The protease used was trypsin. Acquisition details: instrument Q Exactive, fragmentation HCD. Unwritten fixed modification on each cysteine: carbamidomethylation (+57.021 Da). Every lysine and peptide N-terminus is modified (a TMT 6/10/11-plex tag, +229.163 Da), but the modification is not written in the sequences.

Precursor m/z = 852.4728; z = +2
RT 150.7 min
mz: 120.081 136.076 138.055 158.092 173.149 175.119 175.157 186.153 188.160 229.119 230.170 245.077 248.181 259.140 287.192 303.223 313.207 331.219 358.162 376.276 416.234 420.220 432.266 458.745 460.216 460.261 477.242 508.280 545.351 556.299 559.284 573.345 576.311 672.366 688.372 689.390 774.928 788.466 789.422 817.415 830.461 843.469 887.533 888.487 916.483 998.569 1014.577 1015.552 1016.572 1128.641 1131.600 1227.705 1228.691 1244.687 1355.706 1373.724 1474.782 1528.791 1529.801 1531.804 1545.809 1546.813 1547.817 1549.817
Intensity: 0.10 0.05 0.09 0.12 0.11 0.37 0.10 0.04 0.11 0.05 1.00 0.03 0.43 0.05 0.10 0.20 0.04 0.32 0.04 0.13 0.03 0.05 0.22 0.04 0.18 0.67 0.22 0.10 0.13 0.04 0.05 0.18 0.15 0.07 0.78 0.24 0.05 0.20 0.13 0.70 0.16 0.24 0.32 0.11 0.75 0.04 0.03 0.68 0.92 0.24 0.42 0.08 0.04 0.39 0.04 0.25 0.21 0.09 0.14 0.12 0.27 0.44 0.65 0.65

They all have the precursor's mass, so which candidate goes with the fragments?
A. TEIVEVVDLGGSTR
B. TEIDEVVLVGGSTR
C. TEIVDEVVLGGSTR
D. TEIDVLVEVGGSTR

Answer: B

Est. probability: 0.99
Ion assignments: 175.119 y1+, 420.220 y4+, 477.242 y5+, 576.311 y6+, 689.390 y7+, 788.466 y8+, 887.533 y9+, 1016.572 y10+, 1131.600 y11+, 1244.687 y12+, 1373.724 y13+, 331.219 b1+, 460.261 b2+, 573.345 b3+, 688.372 b4+, 817.415 b5+, 916.483 b6+, 1015.552 b7+, 1128.641 b8+, 1227.705 b9+, 158.092 y1-NH3+, 259.140 y2-NH3+, 460.216 y5-NH3+, 559.284 y6-NH3+, 672.366 y7-NH3+, 998.569 y10-H2O+, 1355.706 y13-H2O+, 303.223 a1+, 432.266 a2+, 545.351 a3+, 789.422 a5+, 888.487 a6+, 843.469 precursor-H2O++, 229.119 int(ID), 245.077 int(DE), 358.162 int(EID), 230.170 cleaved tag